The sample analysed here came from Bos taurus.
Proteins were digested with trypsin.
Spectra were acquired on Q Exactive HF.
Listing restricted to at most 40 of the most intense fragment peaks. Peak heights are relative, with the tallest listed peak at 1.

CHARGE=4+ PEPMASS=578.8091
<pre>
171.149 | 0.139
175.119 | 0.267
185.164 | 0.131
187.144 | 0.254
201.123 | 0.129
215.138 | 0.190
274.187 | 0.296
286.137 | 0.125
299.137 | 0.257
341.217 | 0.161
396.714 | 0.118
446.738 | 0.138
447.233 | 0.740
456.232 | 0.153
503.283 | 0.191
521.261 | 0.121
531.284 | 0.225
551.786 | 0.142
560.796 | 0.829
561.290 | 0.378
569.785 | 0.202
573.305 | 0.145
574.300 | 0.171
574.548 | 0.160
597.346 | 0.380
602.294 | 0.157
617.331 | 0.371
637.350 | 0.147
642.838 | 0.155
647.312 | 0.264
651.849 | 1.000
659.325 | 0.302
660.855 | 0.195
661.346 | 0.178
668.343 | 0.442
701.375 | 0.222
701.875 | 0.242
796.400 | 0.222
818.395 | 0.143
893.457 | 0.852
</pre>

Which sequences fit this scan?
RVQNVHTGLDLSVPQHQEVR
Posterior probability: 99%

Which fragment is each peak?
175.119 [y1+] | 274.187 [y2+] | 531.284 [y4+] | 668.343 [y5+] | 796.400 [y6+] | 893.457 [y7+] | 447.233 [y7++] | 597.346 [b5+] | 446.738 [b8++] | 503.283 [b9++] | 560.796 [b10++] | 617.331 [b11++] | 660.855 [b12++] | 551.786 [b10-H2O++] | 651.849 [b12-H2O++] | 701.375 [b13-H2O++] | 701.875 [b13-NH3++] | 574.300 [p-H2O++++] | 574.548 [p-NH3++++] | 201.123 [internal LS] | 286.137 [internal GLD]

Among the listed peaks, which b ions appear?
b5, b8, b9, b10, b11 and b12.

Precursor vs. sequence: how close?
Theoretical m/z 578.8109; mass error -3.1 ppm.

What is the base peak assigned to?
It is b12-H2O++ at m/z 651.849: the first 12 residues (RVQNVHTGLDLS), charge 2+ after loss of water.

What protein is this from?
HCLS1-binding protein 3 (HS1BP3, A0A3Q1NI16), residues 32 to 51.